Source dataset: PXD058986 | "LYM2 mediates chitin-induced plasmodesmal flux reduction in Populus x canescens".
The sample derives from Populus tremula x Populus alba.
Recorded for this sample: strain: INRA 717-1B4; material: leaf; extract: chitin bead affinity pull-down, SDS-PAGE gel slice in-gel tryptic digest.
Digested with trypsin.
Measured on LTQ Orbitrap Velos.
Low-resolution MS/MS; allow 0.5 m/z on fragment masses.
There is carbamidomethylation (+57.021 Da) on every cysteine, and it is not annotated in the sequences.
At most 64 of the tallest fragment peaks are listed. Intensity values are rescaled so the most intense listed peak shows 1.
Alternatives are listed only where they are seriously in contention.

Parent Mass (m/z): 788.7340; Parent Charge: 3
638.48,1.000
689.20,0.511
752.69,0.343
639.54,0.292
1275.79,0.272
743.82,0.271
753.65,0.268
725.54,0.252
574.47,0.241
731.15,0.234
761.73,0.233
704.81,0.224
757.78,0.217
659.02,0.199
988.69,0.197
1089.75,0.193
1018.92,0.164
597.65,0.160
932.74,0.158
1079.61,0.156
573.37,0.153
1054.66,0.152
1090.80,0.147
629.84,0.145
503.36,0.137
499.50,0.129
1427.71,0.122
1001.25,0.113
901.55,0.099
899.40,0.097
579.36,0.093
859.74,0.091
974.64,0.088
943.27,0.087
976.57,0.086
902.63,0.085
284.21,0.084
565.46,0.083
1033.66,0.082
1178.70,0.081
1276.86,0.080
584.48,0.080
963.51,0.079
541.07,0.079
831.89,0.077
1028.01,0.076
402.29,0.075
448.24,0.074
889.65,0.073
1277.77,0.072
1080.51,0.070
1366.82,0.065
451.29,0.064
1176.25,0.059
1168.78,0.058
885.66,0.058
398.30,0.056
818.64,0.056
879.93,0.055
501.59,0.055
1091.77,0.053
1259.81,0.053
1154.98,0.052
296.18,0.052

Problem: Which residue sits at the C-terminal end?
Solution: The residue is arginine (R).

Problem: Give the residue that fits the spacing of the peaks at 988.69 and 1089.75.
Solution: The gap comes to 101.06. The residue that fits is threonine (T), residue mass 101.05.

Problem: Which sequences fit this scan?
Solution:
1) SLKPTNFLSTPVM(ox)DNEATLNR | 99%

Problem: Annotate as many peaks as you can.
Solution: 638.48 y11++ | 689.20 y12++ | 1275.79 y11 | 574.47 y5 | 988.69 b9 | 1089.75 b10 | 1018.92 y18++ | 1079.61 y9 | 1090.80 b10 isotope | 503.36 y4 | 901.55 b8 | 1178.70 y10 | 1276.86 y11 isotope | 402.29 y3 | 1080.51 y9 isotope | 451.29 b8++ | 1168.78 b11-H2O

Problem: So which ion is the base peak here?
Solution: Assignment for m/z 638.48: y11++, i.e. the last 11 residues (PVMDNEATLNR), charge 2+.